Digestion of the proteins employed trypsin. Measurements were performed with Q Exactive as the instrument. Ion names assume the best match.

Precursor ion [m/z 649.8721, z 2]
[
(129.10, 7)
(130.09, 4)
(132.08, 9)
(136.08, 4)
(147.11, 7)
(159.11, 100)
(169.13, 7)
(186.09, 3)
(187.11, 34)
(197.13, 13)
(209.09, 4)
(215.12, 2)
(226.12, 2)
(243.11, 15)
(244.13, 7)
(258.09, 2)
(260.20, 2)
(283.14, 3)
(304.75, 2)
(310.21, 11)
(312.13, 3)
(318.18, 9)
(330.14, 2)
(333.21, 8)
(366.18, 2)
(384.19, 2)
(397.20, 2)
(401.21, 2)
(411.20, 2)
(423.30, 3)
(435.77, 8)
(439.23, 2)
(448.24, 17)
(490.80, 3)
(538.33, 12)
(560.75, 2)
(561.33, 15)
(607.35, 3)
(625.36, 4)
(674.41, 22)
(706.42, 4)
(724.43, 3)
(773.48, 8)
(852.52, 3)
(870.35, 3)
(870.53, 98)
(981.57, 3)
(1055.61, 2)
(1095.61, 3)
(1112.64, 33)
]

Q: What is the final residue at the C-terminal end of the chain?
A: It is lysine (K).

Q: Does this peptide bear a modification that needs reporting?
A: None.

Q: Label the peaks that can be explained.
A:
ion	m/z
y1-H2O	129.10
y1-NH3	130.09
y1	147.11
a2	159.11
internal PV-CO	169.13
internal GQ	186.09
b2	187.11
internal PV	197.13
b3-H2O	226.12
internal GGQ	243.11
b3	244.13
b4-H2O	283.14
internal PVL	310.21
y3	333.21
b5-H2O	411.20
internal PVLI	423.30
y8++	435.77
y4	448.24
y9-H2O++	490.80
internal PVLID	538.33
y5	561.33
internal PVLIDS	625.36
y6	674.41
y7	773.48
y8-H2O	852.52
y8	870.53
y9-NH3	981.57
y10	1055.61
y11-NH3	1095.61
y11	1112.64

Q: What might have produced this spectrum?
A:
  SVGGQPVLIDSVK [99%]

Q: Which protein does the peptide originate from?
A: Glutamate-1-semialdehyde 2,1-aminomutase 1, chloroplastic (GSA1, P42799), residues 77 to 89; it is shared, with other genes numbering 1.

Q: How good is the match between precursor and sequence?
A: Theoretical m/z 649.8694; mass error +4.2 ppm.

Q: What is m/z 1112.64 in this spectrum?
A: The ion observed at m/z 1112.64 is y11. It represents the last 11 residues (GGQPVLIDSVK), charge 1+.